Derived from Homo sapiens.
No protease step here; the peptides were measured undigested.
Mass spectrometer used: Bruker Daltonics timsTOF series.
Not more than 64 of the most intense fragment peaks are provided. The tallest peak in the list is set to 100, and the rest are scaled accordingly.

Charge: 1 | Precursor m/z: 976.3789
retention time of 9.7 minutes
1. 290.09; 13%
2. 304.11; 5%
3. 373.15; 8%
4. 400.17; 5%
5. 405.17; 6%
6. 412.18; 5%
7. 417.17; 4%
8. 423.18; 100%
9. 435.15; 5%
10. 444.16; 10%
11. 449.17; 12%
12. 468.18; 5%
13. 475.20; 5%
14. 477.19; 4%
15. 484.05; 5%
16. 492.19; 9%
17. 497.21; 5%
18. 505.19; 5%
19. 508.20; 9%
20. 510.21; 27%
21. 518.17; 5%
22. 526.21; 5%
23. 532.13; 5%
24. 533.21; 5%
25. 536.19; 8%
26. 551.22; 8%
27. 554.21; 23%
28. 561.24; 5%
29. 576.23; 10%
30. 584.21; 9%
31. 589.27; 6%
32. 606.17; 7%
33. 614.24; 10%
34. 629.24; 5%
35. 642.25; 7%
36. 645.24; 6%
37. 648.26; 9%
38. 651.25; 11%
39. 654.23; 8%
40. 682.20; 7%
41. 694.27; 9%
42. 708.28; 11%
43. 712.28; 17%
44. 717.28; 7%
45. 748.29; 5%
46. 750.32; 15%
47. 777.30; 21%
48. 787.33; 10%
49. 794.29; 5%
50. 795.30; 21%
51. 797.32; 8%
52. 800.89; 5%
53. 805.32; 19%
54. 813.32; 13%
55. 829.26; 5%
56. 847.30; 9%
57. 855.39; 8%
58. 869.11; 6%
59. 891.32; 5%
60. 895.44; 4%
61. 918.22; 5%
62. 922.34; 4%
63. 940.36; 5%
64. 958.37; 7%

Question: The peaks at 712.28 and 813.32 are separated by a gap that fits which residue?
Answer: The spacing of 101.04 matches threonine (T), whose residue mass is 101.05.

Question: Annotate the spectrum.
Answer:
  290.09 internal SDS
  304.11 internal TSD
  405.17 y4-H2O
  423.18 y4
  449.17 b4-H2O
  492.19 y5-H2O
  510.21 y5
  526.21 a5
  536.19 b5-H2O
  554.21 b5
  651.25 b6
  694.27 y7-H2O
  708.28 b7
  712.28 y7
  777.30 b8-H2O
  795.30 b8
  813.32 y8
  958.37 parent-H2O

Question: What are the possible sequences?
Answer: YTSDSPGSY (confident)

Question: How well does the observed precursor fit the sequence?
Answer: The theoretical value, m/z 976.3894, yields a relative error of -10.8 ppm.